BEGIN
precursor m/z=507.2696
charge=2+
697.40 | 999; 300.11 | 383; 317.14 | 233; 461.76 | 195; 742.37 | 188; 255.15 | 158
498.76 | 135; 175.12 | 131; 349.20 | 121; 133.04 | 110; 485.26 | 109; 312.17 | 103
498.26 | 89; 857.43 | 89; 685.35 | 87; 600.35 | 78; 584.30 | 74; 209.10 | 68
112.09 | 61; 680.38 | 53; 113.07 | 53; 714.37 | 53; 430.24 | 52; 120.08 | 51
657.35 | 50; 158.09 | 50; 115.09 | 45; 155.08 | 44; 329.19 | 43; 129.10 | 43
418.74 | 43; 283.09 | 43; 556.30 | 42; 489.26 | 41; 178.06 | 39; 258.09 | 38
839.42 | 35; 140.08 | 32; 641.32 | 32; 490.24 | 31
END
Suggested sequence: C[+57.0215]RPGLTGPR
How sure: 0.99
PTMs: carbamidomethylation on C1
Precursor error: +1.0 ppm
Intensity explained: 79%
Protein match: Laminin subunit beta-3 (LAMB3, Q13751)
Protein positions: 555-563
Taxon: Homo sapiens
Observed mass: 1012.525 Da
Termini: one end was not made by the enzyme
Residues whose order the peaks leave open: C1-R2, G4-L5
Explained peaks: y7 at 697.40, b2-NH3 at 300.11, b2 at 317.14, b7 at 742.37, y2-NH3 at 255.15, parent-NH3++ at 498.76, y1 at 175.12, y7++ at 349.20, a1 at 133.04, y3-NH3 at 312.17, parent-H2O++ at 498.26, b6 at 685.35, y6 at 600.35, b5 at 584.30, R-NH3 immonium at 112.09, y7-NH3 at 680.38, a7 at 714.37, y4 at 430.24, a6 at 657.35, y1-NH3 at 158.09, internal PG at 155.08, y3 at 329.19, y8-NH3++ at 418.74, a5 at 556.30, b8 at 839.42

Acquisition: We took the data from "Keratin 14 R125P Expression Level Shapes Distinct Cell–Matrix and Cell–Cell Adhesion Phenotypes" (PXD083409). The specimen is from Homo sapiens. Sample conditions: material: integrin adhesion complexes from keratinocytes; time: 72 h culture; extract: DTBP-crosslinked integrin adhesion complex isolation, in-gel trypsin digestion. The proteins underwent trypsin digestion. Spectra were acquired on Q Exactive HF.